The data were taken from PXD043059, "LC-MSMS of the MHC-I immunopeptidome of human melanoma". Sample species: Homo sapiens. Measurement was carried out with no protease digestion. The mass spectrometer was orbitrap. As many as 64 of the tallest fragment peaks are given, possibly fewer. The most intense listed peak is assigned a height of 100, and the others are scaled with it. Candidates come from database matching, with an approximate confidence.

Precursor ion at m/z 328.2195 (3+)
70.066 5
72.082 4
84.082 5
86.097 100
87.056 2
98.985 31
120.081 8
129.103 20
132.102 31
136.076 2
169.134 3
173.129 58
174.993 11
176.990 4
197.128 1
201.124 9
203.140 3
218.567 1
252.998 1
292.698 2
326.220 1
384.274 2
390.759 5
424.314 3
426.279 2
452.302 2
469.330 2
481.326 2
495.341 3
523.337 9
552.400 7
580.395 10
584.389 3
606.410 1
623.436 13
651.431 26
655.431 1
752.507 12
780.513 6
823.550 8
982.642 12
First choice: SLKVRPVAL
Est. probability: 95%
Monoisotopic mass: 981.6335 Da
Matched intensity: 59%
Bond coverage: 4 of 8
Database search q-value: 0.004
Measured neutral mass: 981.637 Da
Order not shown by the fragments: S1-L2, K3-R5, P6-V7
Peaks accounted for: [(132.10, "y1"), (203.14, "y2"), (201.12, "b2"), (584.39, "b5"), (292.70, "b5++"), (780.51, "b7"), (390.76, "b7++"), (426.28, "b8++"), (173.13, "a2"), (982.64, "precursor"), (169.13, "int PV-CO"), (197.13, "int PV"), (384.27, "int KVR"), (452.30, "int VRPV"), (481.33, "int KVRP"), (70.07, "immonium P"), (72.08, "immonium V"), (84.08, "immonium K-NH3"), (86.10, "immonium L/I")]